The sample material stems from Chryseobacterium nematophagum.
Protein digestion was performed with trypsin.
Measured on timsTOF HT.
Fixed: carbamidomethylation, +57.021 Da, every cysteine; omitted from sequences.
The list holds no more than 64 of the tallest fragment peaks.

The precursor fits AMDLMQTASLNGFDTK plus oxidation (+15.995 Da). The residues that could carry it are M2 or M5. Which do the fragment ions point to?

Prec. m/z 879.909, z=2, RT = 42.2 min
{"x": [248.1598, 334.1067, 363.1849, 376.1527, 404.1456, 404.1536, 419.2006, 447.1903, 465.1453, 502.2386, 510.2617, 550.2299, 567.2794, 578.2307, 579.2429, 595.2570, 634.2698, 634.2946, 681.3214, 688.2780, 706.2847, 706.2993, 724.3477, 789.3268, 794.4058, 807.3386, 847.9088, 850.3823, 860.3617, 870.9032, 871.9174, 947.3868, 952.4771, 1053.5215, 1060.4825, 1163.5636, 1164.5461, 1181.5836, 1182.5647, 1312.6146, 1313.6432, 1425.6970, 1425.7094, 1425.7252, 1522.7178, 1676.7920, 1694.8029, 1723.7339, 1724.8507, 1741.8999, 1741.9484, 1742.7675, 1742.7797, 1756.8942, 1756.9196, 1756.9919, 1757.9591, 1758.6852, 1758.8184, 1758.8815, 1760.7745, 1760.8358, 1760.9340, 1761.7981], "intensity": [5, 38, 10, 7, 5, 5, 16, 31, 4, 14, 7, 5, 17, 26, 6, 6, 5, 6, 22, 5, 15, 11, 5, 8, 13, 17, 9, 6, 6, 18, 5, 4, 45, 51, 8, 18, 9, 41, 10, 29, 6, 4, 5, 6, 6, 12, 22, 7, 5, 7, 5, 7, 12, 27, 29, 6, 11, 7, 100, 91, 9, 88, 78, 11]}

Site assignment: M2 (AM(+15.99)DLMQTASLNGFDTK). M2 fits b3+ at 334.1067, b4+ at 447.1903 and y12+ at 1312.6146; the alternative, M5, fails to.

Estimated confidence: 99%
What each peak is:
248.1598 y2+
334.1067 b3+
363.1849 y3+
376.1527 int(M(+15.99)DL)
447.1903 b4+
510.2617 y4+
567.2794 y5+
578.2307 b5+
681.3214 y6+
688.2780 b6-H2O+
706.2847 b6+
789.3268 b7-H2O+
794.4058 y7+
807.3386 b7+
847.9088 precursor-CH4SO++
860.3617 b8-H2O+
870.9032 precursor-H2O++
947.3868 b9-H2O+
952.4771 y9+
1053.5215 y10+
1060.4825 b10-H2O+
1163.5636 y11-H2O+
1164.5461 y11-NH3+
1181.5836 y11+
1312.6146 y12+
1425.7094 y13+
1522.7178 y14-H2O+